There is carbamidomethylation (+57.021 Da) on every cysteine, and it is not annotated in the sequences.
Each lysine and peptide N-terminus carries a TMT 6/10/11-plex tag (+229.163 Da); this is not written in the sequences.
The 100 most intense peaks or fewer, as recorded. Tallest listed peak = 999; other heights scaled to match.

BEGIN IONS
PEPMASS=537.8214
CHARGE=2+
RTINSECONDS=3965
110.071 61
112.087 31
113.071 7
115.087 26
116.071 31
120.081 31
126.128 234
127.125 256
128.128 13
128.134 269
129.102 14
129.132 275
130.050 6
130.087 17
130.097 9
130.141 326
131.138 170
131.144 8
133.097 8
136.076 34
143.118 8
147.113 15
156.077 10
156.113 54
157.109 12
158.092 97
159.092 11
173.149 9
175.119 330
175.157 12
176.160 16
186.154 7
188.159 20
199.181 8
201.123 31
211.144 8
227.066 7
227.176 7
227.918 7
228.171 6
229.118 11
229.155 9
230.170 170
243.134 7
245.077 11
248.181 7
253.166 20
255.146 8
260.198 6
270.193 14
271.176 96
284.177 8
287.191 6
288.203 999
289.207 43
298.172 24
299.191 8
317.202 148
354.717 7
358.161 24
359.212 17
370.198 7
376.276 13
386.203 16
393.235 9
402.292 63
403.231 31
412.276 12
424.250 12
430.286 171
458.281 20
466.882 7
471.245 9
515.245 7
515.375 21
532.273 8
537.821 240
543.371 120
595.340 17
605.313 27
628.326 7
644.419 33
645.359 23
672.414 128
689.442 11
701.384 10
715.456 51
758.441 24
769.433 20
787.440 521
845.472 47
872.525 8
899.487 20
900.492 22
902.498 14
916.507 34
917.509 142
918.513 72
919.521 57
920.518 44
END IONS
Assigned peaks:
  175.119 y1
  288.203 y2
  403.231 y3
  532.273 y4
  645.359 y5
  758.441 y6
  317.202 b1
  430.286 b2
  543.371 b3
  672.414 b4
  787.440 b5
  157.109 y1-18
  158.092 y1-17
  270.193 y2-18
  271.176 y2-17
  386.203 y3-17
  515.245 y4-17
  628.326 y5-17
  412.276 b2-18
  769.433 b5-18
  402.292 a2
  515.375 a3
  644.419 a4
  537.821 prec(2+)
  199.181 internal IL-28
  201.123 internal N[+0.9840]L-28
  227.066 internal EN[+0.9840]-18
  227.176 internal IL
  229.118 internal N[+0.9840]L
  243.134 internal LE
  245.077 internal EN[+0.9840]
  358.161 internal LEN[+0.9840]
  471.245 internal ILEN[+0.9840]
  112.087 R-17 immonium
  230.170 whole tag
  126.128 reporter
  127.125 reporter
  128.128 reporter
  128.134 reporter
  129.132 reporter
  130.141 reporter
  131.138 reporter
  131.144 reporter
  289.207 y2 13C
Best candidate: SILEN[+0.9840]LR
Estimated probability: 0.80
Lower-ranked matches: SLLEDIR (0.15)
More than one sequence is compatible with the scan.
Measured neutral mass: 1073.628 Da

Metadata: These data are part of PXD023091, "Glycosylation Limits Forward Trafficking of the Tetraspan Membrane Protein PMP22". The biological source of the sample is Homo sapiens. The sample: strain: HEK293; material: cell lysate; treatment: anti-myc co-immunoprecipitation (PMP22 bait); extract: anti-myc immunoprecipitate; method: TMT 6-plex, MudPIT LC-MS/MS. Digestion: trypsin. Fragmentation mode: HCD.